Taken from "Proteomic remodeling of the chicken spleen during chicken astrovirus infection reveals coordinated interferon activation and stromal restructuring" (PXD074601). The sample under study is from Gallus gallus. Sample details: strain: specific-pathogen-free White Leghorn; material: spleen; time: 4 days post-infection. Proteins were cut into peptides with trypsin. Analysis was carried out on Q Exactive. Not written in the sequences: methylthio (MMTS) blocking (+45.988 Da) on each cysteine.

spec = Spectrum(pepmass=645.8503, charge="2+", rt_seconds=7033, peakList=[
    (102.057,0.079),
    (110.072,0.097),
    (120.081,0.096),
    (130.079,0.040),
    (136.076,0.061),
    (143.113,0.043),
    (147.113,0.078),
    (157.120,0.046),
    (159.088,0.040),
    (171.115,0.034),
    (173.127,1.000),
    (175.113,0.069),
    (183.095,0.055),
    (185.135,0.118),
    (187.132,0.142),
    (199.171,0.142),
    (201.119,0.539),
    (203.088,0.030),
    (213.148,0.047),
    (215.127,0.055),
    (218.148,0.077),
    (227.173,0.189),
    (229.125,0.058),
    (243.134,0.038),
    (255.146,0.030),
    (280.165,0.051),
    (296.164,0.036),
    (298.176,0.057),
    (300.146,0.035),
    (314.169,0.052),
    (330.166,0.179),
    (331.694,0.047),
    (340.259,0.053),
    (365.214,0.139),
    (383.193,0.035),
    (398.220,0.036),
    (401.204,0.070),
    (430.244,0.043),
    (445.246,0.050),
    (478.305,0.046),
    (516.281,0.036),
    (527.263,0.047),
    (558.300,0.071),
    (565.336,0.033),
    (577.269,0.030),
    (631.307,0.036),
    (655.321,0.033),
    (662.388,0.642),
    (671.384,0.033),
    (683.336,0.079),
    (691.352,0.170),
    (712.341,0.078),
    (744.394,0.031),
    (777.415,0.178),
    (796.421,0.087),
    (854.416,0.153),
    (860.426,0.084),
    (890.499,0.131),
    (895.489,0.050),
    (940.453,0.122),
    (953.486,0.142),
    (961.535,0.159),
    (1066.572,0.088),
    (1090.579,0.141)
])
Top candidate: SLEALDPSLFAK - 0.99
Monoisotopic mass: 1289.6867 Da
Matched intensity: 48%
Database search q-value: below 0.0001
From protein: Splicing factor 3a subunit 3 (SF3A3, Q5F387)
Organism: Gallus gallus
Observed mass: 1289.686 Da
Order taken from the database: S1-L2, L9-F10
Fragment ions: {"147.113": "y1", "218.148": "y2", "478.305": "y4", "565.336": "y5", "662.388": "y6", "331.694": "y6++", "777.415": "y7", "890.499": "y8", "961.535": "y9", "1090.579": "y10", "330.166": "b3", "401.204": "b4", "383.193": "b4-H2O", "173.127": "a2", "243.134": "internal LE", "280.165": "internal PSL-H2O", "298.176": "internal PSL", "314.169": "internal LEA", "445.246": "internal PSLF", "516.281": "internal PSLFA", "102.057": "imm(E)", "120.081": "imm(F)"}